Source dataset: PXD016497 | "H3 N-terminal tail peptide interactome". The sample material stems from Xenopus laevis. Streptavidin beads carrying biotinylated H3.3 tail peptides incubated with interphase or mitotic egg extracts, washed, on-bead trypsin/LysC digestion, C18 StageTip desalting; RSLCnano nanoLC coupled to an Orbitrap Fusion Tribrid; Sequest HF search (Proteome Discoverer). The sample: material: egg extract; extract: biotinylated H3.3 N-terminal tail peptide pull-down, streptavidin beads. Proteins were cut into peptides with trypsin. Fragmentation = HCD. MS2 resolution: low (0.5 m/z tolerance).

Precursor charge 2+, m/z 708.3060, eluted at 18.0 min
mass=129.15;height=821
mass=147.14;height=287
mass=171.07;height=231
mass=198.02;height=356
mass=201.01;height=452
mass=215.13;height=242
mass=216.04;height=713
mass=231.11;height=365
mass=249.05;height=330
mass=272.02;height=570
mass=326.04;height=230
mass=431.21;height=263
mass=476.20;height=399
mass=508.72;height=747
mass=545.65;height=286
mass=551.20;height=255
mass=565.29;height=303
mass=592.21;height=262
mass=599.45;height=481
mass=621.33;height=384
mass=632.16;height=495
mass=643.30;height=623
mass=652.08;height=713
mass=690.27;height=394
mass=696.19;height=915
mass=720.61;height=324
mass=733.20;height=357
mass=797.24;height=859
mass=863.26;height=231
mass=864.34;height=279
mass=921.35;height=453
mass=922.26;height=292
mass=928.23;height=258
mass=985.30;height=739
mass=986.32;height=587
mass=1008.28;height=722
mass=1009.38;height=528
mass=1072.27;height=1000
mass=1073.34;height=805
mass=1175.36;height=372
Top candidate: GASQSGMTGYGM[Oxidation]PR [0.99]
Theoretical neutral mass: 1414.5969 Da; Explained intensity: 41%; Backbone bonds with an ion: 8 of 13; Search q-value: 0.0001; Order taken from the database: G1-S3, G9-Y10, G11-M12, P13-R14
Peak labels:
b3-H2O 198.02
b3 216.04
y2 272.02
b4-H2O 326.04
b5 431.21
y4 476.20
y6 696.19
y7 797.24
y8 928.23
y9 985.30
y9 M+1 986.32
y10 1072.27
y10 M+1 1073.34